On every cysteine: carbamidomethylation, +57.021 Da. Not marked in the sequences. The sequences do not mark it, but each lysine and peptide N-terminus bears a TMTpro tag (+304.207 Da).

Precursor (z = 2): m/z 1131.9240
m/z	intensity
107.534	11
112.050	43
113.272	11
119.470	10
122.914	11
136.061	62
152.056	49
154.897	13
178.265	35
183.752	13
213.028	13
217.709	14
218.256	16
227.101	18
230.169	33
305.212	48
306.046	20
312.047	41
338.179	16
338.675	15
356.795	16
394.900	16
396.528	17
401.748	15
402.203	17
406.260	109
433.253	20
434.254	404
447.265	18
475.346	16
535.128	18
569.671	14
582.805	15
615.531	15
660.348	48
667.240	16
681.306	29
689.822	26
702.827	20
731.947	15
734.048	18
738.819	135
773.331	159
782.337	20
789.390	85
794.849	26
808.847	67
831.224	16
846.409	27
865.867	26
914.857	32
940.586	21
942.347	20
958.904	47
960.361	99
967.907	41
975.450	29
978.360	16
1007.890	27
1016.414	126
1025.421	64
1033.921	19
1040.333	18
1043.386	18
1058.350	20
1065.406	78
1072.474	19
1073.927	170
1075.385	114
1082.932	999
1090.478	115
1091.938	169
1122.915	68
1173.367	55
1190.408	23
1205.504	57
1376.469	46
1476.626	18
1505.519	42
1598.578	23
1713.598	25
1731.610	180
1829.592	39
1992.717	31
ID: EPEEGEDDRDS(+79.97)ANGEDD
Assignment confidence: near certain, 99%
Modifications: phosphorylation on S11; Error: -3.2 ppm; Matched intensity: 70%; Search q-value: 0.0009; Observed mass: 2261.833 Da; Residues the ladder does not order: P2-E3, S11-N13, G14-E15
Assignments: 1173.367 [y10]; 1829.592 [y16]; 434.254 [b1]; 660.348 [b3]; 789.390 [b4]; 846.409 [b5]; 975.450 [b6]; 1090.478 [b7]; 1205.504 [b8]; 681.306 [b9^2]; 1476.626 [b10]; 738.819 [b10^2]; 914.857 [b13^2]; 1007.890 [b15^2]; 1065.406 [b16^2]; 960.361 [y9-98]; 1040.333 [y9-18]; 1075.385 [y10-98]; 1190.408 [y11-98]; 1376.469 [y13-98]; 1505.519 [y14-98]; 1731.610 [y16-98]; 1072.474 [b7-18]; 773.331 [b11-98^2]; 808.847 [b12-98^2]; 865.867 [b13-98^2]; 958.904 [b15-98^2]; 1016.414 [b16-98^2]; 406.260 [a1]; 1082.932 [p-98^2]; 1122.915 [p-18^2]; 227.101 [int PE]; 305.212 [cleaved tag]

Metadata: Sample conditions: fraction: 1. Digest: trypsin. Precursor fragmentation: HCD.